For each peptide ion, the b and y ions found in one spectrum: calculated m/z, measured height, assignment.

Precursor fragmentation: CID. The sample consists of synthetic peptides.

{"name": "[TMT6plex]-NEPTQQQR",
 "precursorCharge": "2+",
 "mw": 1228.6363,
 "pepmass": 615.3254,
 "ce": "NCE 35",
 "msms": [[175.119,3,"y1"],[303.178,3,"y2"],[344.213,25,"b1"],[379.201,1,"y6^2"],[431.236,5,"y3"],[443.723,1,"y7^2"],[473.256,92,"b2"],[559.295,5,"y4"],[570.308,5,"b3"],[660.342,2,"y5"],[671.356,16,"b4"],[757.395,100,"y6"],[799.415,29,"b5"],[886.438,19,"y7"],[927.473,23,"b6"],[1055.532,23,"b7"]]}

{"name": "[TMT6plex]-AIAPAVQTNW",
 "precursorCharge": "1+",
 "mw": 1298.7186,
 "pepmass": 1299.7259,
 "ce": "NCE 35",
 "msms": [[414.291,33,"b2"],[420.188,1,"y3"],[485.328,79,"b3"],[548.246,4,"y4"],[582.381,8,"b4"],[647.315,4,"y5"],[653.418,58,"b5"],[752.487,98,"b6"],[815.405,74,"y7"],[880.545,90,"b7"],[886.442,36,"y8"],[981.593,51,"b8"],[999.526,9,"y9"],[1095.636,100,"b9"]]}

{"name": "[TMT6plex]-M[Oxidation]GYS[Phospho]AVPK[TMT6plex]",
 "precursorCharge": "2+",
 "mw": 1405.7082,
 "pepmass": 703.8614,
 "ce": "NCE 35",
 "msms": [[322.221,1,"y4^2"],[376.276,18,"y1"],[377.206,6,"b1"],[434.227,2,"b2"],[473.328,100,"y2"],[487.251,2,"y6^2"],[515.762,6,"y7^2"],[572.397,9,"y3"],[597.290,7,"b3"],[643.434,23,"y4"],[764.289,1,"b4"],[810.432,3,"y5"],[835.326,2,"b5"],[934.394,53,"b6"],[973.496,1,"y6"],[1030.517,4,"y7"],[1031.447,3,"b7"]]}

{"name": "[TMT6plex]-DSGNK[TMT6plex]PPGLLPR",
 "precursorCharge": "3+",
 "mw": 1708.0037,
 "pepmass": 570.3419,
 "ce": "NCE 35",
 "msms": [[175.119,5,"y1"],[272.172,8,"y2"],[326.711,2,"y6^2"],[345.197,19,"b1"],[375.237,6,"y7^2"],[385.256,3,"y3"],[432.229,5,"b2"],[480.779,60,"b5^2"],[489.251,3,"b3"],[498.340,3,"y4"],[529.306,17,"b6^2"],[553.866,17,"y8^2"],[555.361,11,"y5"],[603.294,12,"b4"],[606.343,32,"b8^2"],[610.887,5,"y9^2"],[639.398,13,"y10^2"],[652.414,16,"y6"],[662.885,56,"b9^2"],[682.914,76,"y11^2"],[719.427,100,"b10^2"],[749.467,50,"y7"],[767.953,21,"b11^2"],[960.551,5,"b5"],[1211.678,1,"b8"]]}

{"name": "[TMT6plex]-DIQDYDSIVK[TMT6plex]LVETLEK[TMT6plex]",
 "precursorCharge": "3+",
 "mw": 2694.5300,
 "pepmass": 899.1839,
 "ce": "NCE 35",
 "msms": [[345.197,17,"b1"],[376.276,37,"y1"],[458.281,14,"b2"],[474.284,3,"y6^2"],[505.318,27,"y2"],[530.826,3,"y7^2"],[586.340,17,"b3"],[618.402,23,"y3"],[701.367,76,"b4"],[709.455,17,"y8^2"],[719.450,48,"y4"],[758.989,15,"y9^2"],[815.531,10,"y10^2"],[818.453,80,"b10^2"],[848.493,61,"y5"],[859.047,100,"y11^2"],[864.430,17,"b5"],[874.995,44,"b11^2"],[916.561,8,"y12^2"],[924.530,28,"b12^2"],[947.561,31,"y6"],[979.457,61,"b6"],[989.051,76,"b13^2"],[998.093,87,"y13^2"],[1039.575,28,"b14^2"],[1055.606,21,"y14^2"],[1060.645,30,"y7"],[1066.489,15,"b7"],[1096.117,11,"b15^2"],[1119.635,18,"y15^2"],[1160.638,46,"b16^2"],[1176.177,32,"y16^2"],[1179.573,11,"b8"],[1278.641,11,"b9"],[1417.903,6,"y8"],[1516.971,3,"y9"]]}

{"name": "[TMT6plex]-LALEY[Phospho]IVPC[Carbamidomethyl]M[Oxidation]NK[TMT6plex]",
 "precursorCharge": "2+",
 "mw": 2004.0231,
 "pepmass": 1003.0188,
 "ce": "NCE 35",
 "msms": [[343.254,7,"b1"],[376.276,19,"y1"],[414.291,9,"b2"],[490.319,6,"y2"],[527.375,11,"b3"],[656.418,12,"b4"],[675.313,3,"y8^2"],[739.835,2,"y9^2"],[797.385,5,"y4"],[831.895,15,"y11^2"],[894.438,94,"y5"],[899.448,21,"b5"],[993.506,35,"y6"],[1012.532,20,"b6"],[1106.590,7,"y7"],[1111.600,100,"b7"],[1208.653,3,"b8"],[1349.620,6,"y8"],[1368.684,2,"b9"],[1478.662,1,"y9"],[1515.719,3,"b10"],[1591.746,4,"y10"],[1629.762,9,"b11"],[1662.783,3,"y11"]]}

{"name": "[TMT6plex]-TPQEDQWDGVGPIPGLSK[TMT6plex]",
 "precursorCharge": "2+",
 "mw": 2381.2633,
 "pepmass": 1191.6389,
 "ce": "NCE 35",
 "msms": [[376.276,3,"y1"],[463.308,9,"y2"],[556.329,2,"b3"],[576.392,4,"y3"],[633.413,3,"y4"],[685.372,5,"b4"],[730.466,100,"y5"],[800.399,34,"b5"],[843.550,2,"y6"],[928.457,8,"b6"],[940.603,11,"y7"],[997.624,50,"y8"],[1026.534,9,"y17^2"],[1096.693,4,"y9"],[1114.537,10,"b7"],[1153.714,77,"y10"],[1229.564,75,"b8"],[1268.741,8,"y11"],[1286.585,7,"b9"],[1385.653,39,"b10"],[1442.675,10,"b11"],[1454.820,5,"y12"],[1539.728,3,"b12"],[1582.879,16,"y13"],[1652.812,46,"b13"],[1697.906,4,"y14"],[1806.886,1,"b15"],[1826.949,1,"y15"],[1919.970,5,"b16"]]}

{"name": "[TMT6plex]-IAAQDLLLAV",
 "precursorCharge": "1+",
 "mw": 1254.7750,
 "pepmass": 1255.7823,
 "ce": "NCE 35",
 "msms": [[414.291,2,"b2"],[485.328,2,"b3"],[613.387,4,"b4"],[728.414,30,"b5"],[841.498,29,"b6"],[954.582,76,"b7"],[1067.666,100,"b8"],[1138.703,91,"b9"]]}

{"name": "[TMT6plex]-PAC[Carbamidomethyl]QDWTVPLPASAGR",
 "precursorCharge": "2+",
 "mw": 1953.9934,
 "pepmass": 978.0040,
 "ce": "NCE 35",
 "msms": [[327.223,1,"b1"],[390.210,2,"y4"],[398.260,7,"b2"],[461.247,2,"y5"],[558.299,25,"y6"],[635.333,1,"y12^2"],[671.383,4,"y7"],[686.349,10,"b4"],[699.362,1,"y13^2"],[768.436,66,"y8"],[801.376,100,"b5"],[814.896,2,"y15^2"],[867.505,15,"y9"],[968.552,21,"y10"],[987.456,8,"b6"],[1088.503,26,"b7"],[1154.632,88,"y11"],[1187.572,40,"b8"],[1269.659,10,"y12"],[1284.624,4,"b9"],[1397.717,21,"y13"],[1557.748,7,"y14"],[1565.798,2,"b12"],[1628.785,2,"y15"],[1780.889,5,"b15"]]}

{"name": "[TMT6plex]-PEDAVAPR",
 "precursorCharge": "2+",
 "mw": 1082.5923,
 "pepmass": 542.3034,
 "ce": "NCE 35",
 "msms": [[175.119,14,"y1"],[221.642,3,"y4^2"],[272.172,12,"y2"],[314.674,9,"y6^2"],[327.223,2,"b1"],[343.209,4,"y3"],[379.196,2,"y7^2"],[442.277,29,"y4"],[456.266,16,"b2"],[513.314,100,"y5"],[571.292,72,"b3"],[628.341,16,"y6"],[642.330,8,"b4"],[741.398,15,"b5"],[757.384,3,"y7"],[812.435,41,"b6"],[909.488,18,"b7"]]}

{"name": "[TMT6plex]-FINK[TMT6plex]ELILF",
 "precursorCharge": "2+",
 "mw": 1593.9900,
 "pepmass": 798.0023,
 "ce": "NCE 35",
 "msms": [[377.239,4,"b1"],[481.315,2,"b4^2"],[490.323,3,"b2"],[545.837,35,"b5^2"],[602.379,81,"b6^2"],[604.366,2,"b3"],[658.921,93,"b7^2"],[715.463,100,"b8^2"],[991.639,2,"y6"],[1090.666,2,"b5"],[1105.682,4,"y7"],[1203.750,2,"b6"],[1218.766,3,"y8"],[1316.834,1,"b7"]]}

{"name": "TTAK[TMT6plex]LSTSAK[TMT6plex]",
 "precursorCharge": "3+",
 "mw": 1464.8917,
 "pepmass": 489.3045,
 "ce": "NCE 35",
 "msms": [[188.642,4,"y1^2"],[203.103,4,"b2"],[274.140,2,"b3"],[316.202,26,"b4^2"],[318.200,9,"y4^2"],[361.716,6,"y5^2"],[372.744,44,"b5^2"],[376.276,100,"y1"],[416.260,59,"b6^2"],[418.258,13,"y6^2"],[447.313,61,"y2"],[466.784,48,"b7^2"],[510.300,6,"b8^2"],[534.345,94,"y3"],[545.819,17,"b9^2"],[596.887,7,"y7^2"],[631.398,13,"b4"],[632.405,22,"y8^2"],[635.393,96,"y4"],[682.929,4,"y9^2"],[722.425,54,"y5"],[744.482,7,"b5"],[831.514,7,"b6"],[835.509,6,"y6"]]}